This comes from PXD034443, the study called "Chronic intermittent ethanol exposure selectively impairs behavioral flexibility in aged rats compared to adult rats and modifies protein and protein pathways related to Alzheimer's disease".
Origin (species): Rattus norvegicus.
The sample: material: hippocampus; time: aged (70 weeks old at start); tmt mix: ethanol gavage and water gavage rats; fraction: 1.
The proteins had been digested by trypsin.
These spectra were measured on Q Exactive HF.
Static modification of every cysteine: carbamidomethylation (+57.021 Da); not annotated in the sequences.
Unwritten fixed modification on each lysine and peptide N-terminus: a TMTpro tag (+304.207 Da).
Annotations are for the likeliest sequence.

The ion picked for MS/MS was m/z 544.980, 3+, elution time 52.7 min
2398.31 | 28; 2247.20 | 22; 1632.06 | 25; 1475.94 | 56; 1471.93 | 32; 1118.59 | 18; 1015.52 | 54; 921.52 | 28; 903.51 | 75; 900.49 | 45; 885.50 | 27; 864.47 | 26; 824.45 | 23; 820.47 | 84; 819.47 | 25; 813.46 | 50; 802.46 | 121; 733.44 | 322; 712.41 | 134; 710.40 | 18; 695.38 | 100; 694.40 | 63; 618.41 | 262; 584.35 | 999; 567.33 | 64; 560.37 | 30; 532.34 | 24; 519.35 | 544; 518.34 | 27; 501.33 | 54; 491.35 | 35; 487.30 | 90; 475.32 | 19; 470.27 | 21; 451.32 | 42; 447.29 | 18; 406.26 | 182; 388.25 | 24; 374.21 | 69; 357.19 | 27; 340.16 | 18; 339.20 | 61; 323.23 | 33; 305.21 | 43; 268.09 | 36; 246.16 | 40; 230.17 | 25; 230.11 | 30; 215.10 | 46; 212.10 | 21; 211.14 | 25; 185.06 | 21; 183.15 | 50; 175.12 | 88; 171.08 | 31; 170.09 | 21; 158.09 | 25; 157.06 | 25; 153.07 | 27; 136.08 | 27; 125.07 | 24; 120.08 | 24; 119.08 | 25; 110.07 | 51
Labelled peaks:
584.35  y5
519.35  b2
733.44  b4
618.41  b3
406.26  b1
712.41  y6
802.46  b5-H2O
695.38  y6-NH3
487.30  y4
175.12  y1
820.47  b5
903.51  b6-H2O
374.21  y3
567.33  y5-NH3
339.20  int. QPL
501.33  b2-H2O
1015.52  y9
813.46  y7
183.15  int. PL-CO
215.10  int. VD
900.49  y8
305.21  tag ion
246.16  y2
491.35  a2
230.11  int. TQ
921.52  b6
357.19  y3-NH3
211.14  int. PL
158.09  y1-NH3
212.10  int. TQ-H2O
470.27  y4-NH3
Proposed sequence: TLVDSTQPLQAR
Confidence: 99%
Other candidates: none
Modifications: only the fixed ones; Backbone bonds with an ion: 11 of 11; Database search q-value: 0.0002